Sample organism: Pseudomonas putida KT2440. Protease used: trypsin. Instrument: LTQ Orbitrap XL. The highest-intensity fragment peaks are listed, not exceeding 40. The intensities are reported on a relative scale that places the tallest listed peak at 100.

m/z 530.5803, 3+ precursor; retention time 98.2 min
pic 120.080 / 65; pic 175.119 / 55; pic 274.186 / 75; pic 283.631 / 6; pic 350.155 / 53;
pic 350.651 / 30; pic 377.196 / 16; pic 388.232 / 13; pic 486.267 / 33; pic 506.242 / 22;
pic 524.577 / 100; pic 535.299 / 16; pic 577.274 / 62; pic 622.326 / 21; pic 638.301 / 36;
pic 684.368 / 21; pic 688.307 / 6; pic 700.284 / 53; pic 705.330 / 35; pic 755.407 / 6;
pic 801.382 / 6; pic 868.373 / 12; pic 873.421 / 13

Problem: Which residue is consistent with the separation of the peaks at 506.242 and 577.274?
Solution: The spacing of 71.032 matches alanine (A), whose residue mass is 71.037.

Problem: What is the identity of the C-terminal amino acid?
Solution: Residue: arginine (R).

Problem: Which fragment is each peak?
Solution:
- 175.119: y_1
- 377.196: y_3
- 506.242: y_4
- 577.274: y_5
- 705.330: y_6
- 873.421: y_8
- 638.301: y_11^2
- 688.307: y_6-17
- 700.284: b_5-17
- 350.155: b_5-18^2
- 350.651: b_5-17^2
- 868.373: b_7-17
- 524.577: precursor-18^3

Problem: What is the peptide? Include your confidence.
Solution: {"QWMRDPAQAEAMR": 0.99}

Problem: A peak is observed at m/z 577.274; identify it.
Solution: The peak at m/z 577.274 comes from y_5, that is, the last 5 residues (AEAMR), charge 1+.